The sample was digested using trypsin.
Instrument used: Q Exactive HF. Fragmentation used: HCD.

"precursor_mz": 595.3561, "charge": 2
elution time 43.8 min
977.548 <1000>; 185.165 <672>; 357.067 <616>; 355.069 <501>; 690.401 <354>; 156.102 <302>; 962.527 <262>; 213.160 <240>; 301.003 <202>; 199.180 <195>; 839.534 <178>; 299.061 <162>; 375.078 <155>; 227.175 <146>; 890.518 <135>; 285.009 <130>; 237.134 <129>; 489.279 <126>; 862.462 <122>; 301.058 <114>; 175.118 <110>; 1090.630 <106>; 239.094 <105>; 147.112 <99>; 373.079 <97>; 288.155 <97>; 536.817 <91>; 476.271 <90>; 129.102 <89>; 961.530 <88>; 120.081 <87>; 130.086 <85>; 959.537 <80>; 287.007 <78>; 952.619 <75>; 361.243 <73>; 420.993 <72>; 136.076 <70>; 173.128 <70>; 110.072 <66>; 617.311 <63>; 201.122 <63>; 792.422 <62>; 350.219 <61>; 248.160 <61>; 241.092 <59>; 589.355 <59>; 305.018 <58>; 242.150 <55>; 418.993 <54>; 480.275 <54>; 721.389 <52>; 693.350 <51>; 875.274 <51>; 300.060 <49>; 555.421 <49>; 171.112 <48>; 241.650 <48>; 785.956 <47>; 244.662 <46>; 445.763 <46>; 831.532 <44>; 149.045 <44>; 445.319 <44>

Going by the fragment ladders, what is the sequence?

The precursor at m/z 595.3561 with charge 2+ has a neutral mass of 1188.698 Da.

Stepping through the y ions from the C-terminus, beginning from water plus a proton (19.018):
y1 147.112: +128.094 = K
y2 248.160: +101.048 = T
y3 361.243: +113.083 = L/I
y4 476.271: +115.028 = D
y5 589.355: +113.084 = L/I
y6 690.401: +101.046 = T
y ion 890.518: +200.117 = a gap that could be L/I + S, or T + V
y ion 977.548: +87.030 = S
y ion 1090.630: +113.082 = L/I
From the end of the y ladder to the whole peptide (MH+): 99.07 = V

Putting the steps together: VLS[200.117 Da]TLDLTK. This is not a full sequence. Leu and Ile weigh the same, so both are written L.

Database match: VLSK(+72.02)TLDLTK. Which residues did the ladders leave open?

- K(+72.02): calculated 200.116, observed 200.117
Peptide mass: 1188.697 Da (calculated).

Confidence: 0.90
Interpreted peaks:
- 129.102: y(1)-H2O+
- 130.086: y(1)-NH3+
- 147.112: y(1)+
- 185.165: a(2)+
- 213.160: b(2)+
- 248.160: y(2)+
- 361.243: y(3)+
- 445.763: y(7)++
- 476.271: y(4)+
- 480.275: y(8)-H2O++
- 489.279: y(8)++
- 536.817: y(9)-H2O++
- 589.355: y(5)+
- 690.401: y(6)+
- 890.518: y(7)+
- 959.537: y(8)-H2O+
- 977.548: y(8)+
- 1090.630: y(9)+